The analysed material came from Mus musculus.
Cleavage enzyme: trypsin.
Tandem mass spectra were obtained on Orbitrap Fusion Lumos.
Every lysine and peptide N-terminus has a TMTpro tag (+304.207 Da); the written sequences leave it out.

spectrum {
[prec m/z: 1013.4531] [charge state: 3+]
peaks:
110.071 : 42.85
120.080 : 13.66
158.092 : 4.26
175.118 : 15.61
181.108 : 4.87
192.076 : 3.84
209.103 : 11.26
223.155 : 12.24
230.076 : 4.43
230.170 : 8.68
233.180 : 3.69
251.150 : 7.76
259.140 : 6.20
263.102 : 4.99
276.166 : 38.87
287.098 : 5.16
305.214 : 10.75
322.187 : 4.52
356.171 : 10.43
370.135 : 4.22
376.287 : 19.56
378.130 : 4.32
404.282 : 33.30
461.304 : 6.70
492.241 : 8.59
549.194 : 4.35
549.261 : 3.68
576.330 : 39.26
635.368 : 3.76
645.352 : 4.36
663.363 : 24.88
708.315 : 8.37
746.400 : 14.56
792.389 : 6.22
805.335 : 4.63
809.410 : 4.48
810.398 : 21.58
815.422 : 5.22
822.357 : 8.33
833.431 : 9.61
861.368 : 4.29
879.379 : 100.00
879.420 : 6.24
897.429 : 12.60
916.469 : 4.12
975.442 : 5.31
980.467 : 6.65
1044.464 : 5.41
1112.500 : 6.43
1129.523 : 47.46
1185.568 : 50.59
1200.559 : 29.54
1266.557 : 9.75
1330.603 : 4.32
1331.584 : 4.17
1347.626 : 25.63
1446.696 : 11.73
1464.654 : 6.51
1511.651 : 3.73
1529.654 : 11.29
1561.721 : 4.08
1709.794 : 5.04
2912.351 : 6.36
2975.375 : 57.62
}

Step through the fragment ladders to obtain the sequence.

The neutral mass of the precursor (m/z 1013.4531, 3+) is 3037.337 Da.

y-ion ladder, read starting at the C-terminus, from H2O plus a proton (19.018):
y1 175.118: +156.100 = R
y2 276.166: +101.048 = T
y4 492.241: +216.075 = a gap (could be C + L/I, or D + T, or E + S, in either order)
y6 708.315: +216.074 = a gap (could be C + L/I, or D + T, or E + S, in either order)
y7 822.357: +114.042 = N
y8 879.379: +57.022 = G
y10 1129.523: +250.144 = a gap (could be H + L/I, in either order)
y11 1200.559: +71.036 = A
y12 1347.626: +147.067 = F
y13 1446.696: +99.070 = V
y14 1561.721: +115.025 = D
From: last y ion; to: whole peptide (MH+); difference: 1476.62 = an unread stretch

The b ladder begins at 1.007 (a proton) and is read from the N-terminus:
b1 404.282: +403.275 = V with the terminal +304.21
b2 461.304: +57.022 = G
b3 576.330: +115.026 = D
b4 663.363: +87.033 = S
b5 810.398: +147.035 = M(+15.99)
b6 897.429: +87.031 = S
b7 1044.464: +147.035 = M(+15.99)

Given the precursor mass, the b ion at 1044.464 and the y ion at 1561.721 break bonds that are 433.17 apart: an unread stretch

These singly charged ions give only part of the sequence: VGDSM(ox)SM(ox)[gap 433.17]DVFA[gap 250.144]GN[gap 216.074][gap 216.075]TR.

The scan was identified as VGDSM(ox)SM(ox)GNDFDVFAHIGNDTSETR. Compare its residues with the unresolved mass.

- GNDF: calculated 433.160, observed 433.17
- HI: calculated 250.143, observed 250.144
- DT: calculated 216.075, observed 216.074
- SE: calculated 216.075, observed 216.075
Calculated mass 3037.335 Da; observed 3037.337 Da.

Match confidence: almost certain
Ion assignments: 879.379 (y8) | 1129.523 (y10) | 110.071 (imm H) | 576.330 (b3) | 276.166 (y2) | 404.282 (b1) | 1200.559 (y11) | 1347.626 (y12) | 663.363 (b4) | 810.398 (b5) | 376.287 (a1) | 175.118 (y1) | 746.400 (b5-CH4SO) | 120.080 (imm F) | 897.429 (b6) | 223.155 (internal HI-CO) | 1446.696 (y13) | 209.103 (internal AH) | 305.214 (intact tag) | 356.171 (internal FAH) | 1266.557 (b10-CH4SO) | 833.431 (b6-CH4SO) | 492.241 (y4) | 708.315 (y6) | 822.357 (y7) | 251.150 (internal HI) | 461.304 (b2) | 980.467 (b7-CH4SO) | 1112.500 (y10-NH3) | 879.420 (b6-H2O) | 792.389 (b5-H2O) | 259.140 (y2-NH3) | 1044.464 (b7) | 975.442 (y9-NH3) | 287.098 (internal GND) | 263.102 (internal DF) | 181.108 (internal AH-CO) | 805.335 (y7-NH3) | 322.187 (internal AHI) | 230.076 (internal ND) | 645.352 (b4-H2O) | 378.130 (internal DFD) | 1330.603 (y12-NH3) | 861.368 (y8-H2O) | 158.092 (y1-NH3) | 1561.721 (y14) | 635.368 (a4)